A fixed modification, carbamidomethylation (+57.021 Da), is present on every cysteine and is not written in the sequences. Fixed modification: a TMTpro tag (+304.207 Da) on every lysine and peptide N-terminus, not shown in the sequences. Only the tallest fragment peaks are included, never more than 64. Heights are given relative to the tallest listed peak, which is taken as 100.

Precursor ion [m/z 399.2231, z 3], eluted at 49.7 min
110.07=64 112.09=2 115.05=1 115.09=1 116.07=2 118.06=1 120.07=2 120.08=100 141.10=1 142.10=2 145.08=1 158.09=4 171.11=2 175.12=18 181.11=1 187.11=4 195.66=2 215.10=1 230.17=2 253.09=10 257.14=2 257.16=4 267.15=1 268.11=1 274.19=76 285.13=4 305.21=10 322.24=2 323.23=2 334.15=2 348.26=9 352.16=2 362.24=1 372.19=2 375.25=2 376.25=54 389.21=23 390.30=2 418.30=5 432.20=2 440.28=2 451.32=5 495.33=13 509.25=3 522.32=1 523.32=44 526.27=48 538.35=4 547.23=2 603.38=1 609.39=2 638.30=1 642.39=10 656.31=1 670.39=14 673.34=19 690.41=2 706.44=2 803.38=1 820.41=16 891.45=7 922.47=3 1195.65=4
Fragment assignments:
* 175.12 = y1
* 274.19 = y2
* 389.21 = y3
* 526.27 = y4
* 673.34 = y5
* 820.41 = y6
* 376.25 = b1
* 523.32 = b2
* 670.39 = b3
* 922.47 = b5
* 158.09 = y1-NH3
* 257.16 = y2-NH3
* 372.19 = y3-NH3
* 509.25 = y4-NH3
* 656.31 = y5-NH3
* 803.38 = y6-NH3
* 348.26 = a1
* 495.33 = a2
* 642.39 = a3
* 1195.65 = prec
* 187.11 = int DV-CO
* 215.10 = int DV
* 253.09 = int HD
* 257.14 = int FH-CO
* 285.13 = int FH
* 352.16 = int HDV
* 432.20 = int FFH
* 547.23 = int FFHD
* 110.07 = H immonium
* 112.09 = R-NH3 immonium
* 120.08 = F immonium
* 305.21 = whole tag
Interpretation: AFFHDVR
Posterior probability: 99%
Modified residues: only the fixed ones | Chemical formula: C50[13C]7H83N13[15N]2O13 | Calculated mass: 1194.6470 Da | Error: +0.4 ppm | Share of listed intensity explained: 90% | Observed mass: 1194.647 Da | Order taken from the database: none

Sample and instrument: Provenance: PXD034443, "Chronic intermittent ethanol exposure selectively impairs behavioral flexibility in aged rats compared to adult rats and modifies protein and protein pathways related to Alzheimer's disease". Species: Rattus norvegicus. Recorded for this sample: material: hippocampus; time: young adult (8 weeks old at start); tmt mix: ethanol gavage and water gavage rats; fraction: 8. enzyme=trypsin. Note that the instrument was Q Exactive HF.